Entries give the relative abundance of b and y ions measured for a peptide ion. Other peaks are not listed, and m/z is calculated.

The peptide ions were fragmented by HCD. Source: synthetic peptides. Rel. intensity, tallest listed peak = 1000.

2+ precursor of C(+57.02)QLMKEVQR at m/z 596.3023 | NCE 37
```
175.119 = 971 <y1>
289.096 = 812 <b2>
303.178 = 188 <y2>
402.181 = 443 <b3>
402.246 = 429 <y3>
531.289 = 441 <y4>
659.383 = 877 <y5>
790.424 = 991 <y6>
903.508 = 1000 <y7>
```

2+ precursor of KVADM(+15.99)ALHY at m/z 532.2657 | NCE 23
```
182.081 = 47 <y1>
228.171 = 98 <b2>
299.208 = 25 <b3>
319.140 = 242 <y2>
414.235 = 234 <b4>
432.224 = 27 <y3>
441.729 = 1000 <b8^2+>
468.218 = 33 <y8^2+>
503.261 = 15 <y4>
561.270 = 18 <b5>
632.307 = 34 <b6>
650.297 = 248 <y5>
745.391 = 231 <b7>
765.324 = 74 <y6>
836.361 = 525 <y7>
882.450 = 43 <b8>
935.429 = 339 <y8>
```

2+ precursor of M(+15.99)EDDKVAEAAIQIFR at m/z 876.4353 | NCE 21
```
175.119 = 93 <y1>
322.187 = 127 <y2>
392.112 = 139 <b3>
507.139 = 412 <b4>
563.330 = 182 <y4>
623.369 = 105 <y11^2+>
635.234 = 400 <b5>
680.883 = 378 <y12^2+>
734.303 = 773 <b6>
738.396 = 175 <y13^2+>
747.451 = 174 <y6>
805.340 = 146 <b7>
818.488 = 660 <y7>
934.382 = 379 <b8>
947.531 = 387 <y8>
1005.419 = 148 <b9>
1018.568 = 1000 <y9>
1117.636 = 527 <y10>
1245.731 = 151 <y11>
```

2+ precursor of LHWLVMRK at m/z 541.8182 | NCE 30
```
147.113 = 24 <y1>
251.150 = 752 <b2>
303.214 = 9 <y2>
416.747 = 26 <y6^2+>
434.254 = 42 <y3>
437.230 = 221 <b3>
468.765 = 24 <b7^2+>
485.276 = 475 <y7^2+>
533.323 = 134 <y4>
550.314 = 10 <b4>
646.407 = 294 <y5>
649.382 = 8 <b5>
780.423 = 11 <b6>
832.486 = 1000 <y6>
```

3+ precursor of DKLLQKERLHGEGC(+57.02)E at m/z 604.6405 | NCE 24
```
148.060 = 531 <y1>
244.129 = 215 <b2>
308.091 = 100 <y2>
357.213 = 75 <b3>
365.113 = 68 <y3>
470.297 = 40 <b4>
551.177 = 103 <y5>
562.843 = 37 <b9^2+>
631.372 = 260 <b10^2+>
659.883 = 57 <b11^2+>
671.812 = 166 <y11^2+>
724.404 = 207 <b12^2+>
728.354 = 430 <y12^2+>
752.915 = 240 <b13^2+>
784.896 = 1000 <y13^2+>
832.930 = 474 <b14^2+>
```

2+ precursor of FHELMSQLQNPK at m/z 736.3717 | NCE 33
```
147.113 = 52 <y1>
244.166 = 293 <y2>
285.135 = 1000 <b2>
358.208 = 168 <y3>
414.177 = 539 <b3>
486.267 = 87 <y4>
493.742 = 5 <b8^2+>
527.261 = 140 <b4>
599.351 = 82 <y5>
658.302 = 80 <b5>
662.838 = 216 <y11^2+>
745.334 = 26 <b6>
814.442 = 197 <y7>
873.392 = 46 <b7>
945.482 = 217 <y8>
986.476 = 40 <b8>
1058.566 = 238 <y9>
1114.535 = 26 <b9>
1187.609 = 343 <y10>
1228.578 = 37 <b10>
```

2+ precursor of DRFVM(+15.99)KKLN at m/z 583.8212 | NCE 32
```
133.061 = 172 <y1>
246.145 = 211 <y2>
272.135 = 52 <b2>
374.240 = 159 <y3>
419.204 = 14 <b3>
461.252 = 659 <b7^2+>
502.335 = 36 <y4>
517.794 = 1000 <b8^2+>
526.308 = 209 <y8^2+>
649.370 = 16 <y5>
665.308 = 122 <b5>
793.403 = 230 <b6>
921.497 = 117 <b7>
```

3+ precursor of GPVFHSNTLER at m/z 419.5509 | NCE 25
```
155.081 = 312 <b2>
175.119 = 68 <y1>
254.150 = 52 <b3>
259.650 = 19 <y4^2+>
269.642 = 18 <b5^2+>
304.162 = 98 <y2>
313.158 = 14 <b6^2+>
370.180 = 20 <b7^2+>
401.218 = 83 <b4>
417.246 = 110 <y3>
420.704 = 23 <b8^2+>
428.717 = 481 <y7^2+>
477.246 = 16 <b9^2+>
502.251 = 566 <y8^2+>
518.293 = 101 <y4>
538.277 = 25 <b5>
551.786 = 1000 <y9^2+>
600.312 = 59 <y10^2+>
625.309 = 14 <b6>
632.336 = 76 <y5>
719.368 = 285 <y6>
739.352 = 30 <b7>
856.427 = 82 <y7>
```